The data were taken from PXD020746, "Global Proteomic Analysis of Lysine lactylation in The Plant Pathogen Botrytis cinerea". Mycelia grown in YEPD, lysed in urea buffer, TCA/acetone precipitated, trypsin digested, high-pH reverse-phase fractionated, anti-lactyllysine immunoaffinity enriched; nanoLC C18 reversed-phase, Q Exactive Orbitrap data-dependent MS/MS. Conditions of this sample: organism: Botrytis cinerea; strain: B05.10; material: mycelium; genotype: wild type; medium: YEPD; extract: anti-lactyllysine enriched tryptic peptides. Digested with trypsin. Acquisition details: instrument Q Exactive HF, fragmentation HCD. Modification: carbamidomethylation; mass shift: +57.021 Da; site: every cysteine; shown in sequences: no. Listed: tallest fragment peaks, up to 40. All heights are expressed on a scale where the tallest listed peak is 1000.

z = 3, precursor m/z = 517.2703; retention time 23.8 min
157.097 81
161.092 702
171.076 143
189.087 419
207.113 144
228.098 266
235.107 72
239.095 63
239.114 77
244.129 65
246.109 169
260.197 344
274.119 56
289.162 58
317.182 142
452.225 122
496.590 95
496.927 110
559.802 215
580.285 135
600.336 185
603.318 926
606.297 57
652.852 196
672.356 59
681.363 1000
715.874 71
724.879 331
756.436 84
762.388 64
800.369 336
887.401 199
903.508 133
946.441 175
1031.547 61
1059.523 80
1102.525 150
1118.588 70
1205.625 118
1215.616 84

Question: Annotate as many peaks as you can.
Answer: 260.197 -> y2, 600.336 -> y6, 756.436 -> y7, 903.508 -> y8, 1118.588 -> y10, 559.802 -> y10 2+, 1205.625 -> y11, 603.318 -> y11 2+, 652.852 -> y12 2+, 681.363 -> y13 2+, 724.879 -> y14 2+, 189.087 -> b2, 246.109 -> b3, 672.356 -> y13-H2O 2+, 715.874 -> y14-H2O 2+, 171.076 -> b2-H2O, 228.098 -> b3-H2O, 161.092 -> a2, 157.097 -> internal GV, 244.129 -> internal SGV

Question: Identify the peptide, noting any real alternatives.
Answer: TSGVSSQFRPGGELK [confident, 99%]

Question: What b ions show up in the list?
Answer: b2 and b3.

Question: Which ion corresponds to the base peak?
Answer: m/z 681.363 = y13 2+; the last 13 residues (GVSSQFRPGGELK), charge 2+.

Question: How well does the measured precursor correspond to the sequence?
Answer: Calc. m/z 517.2705, error -0.4 ppm.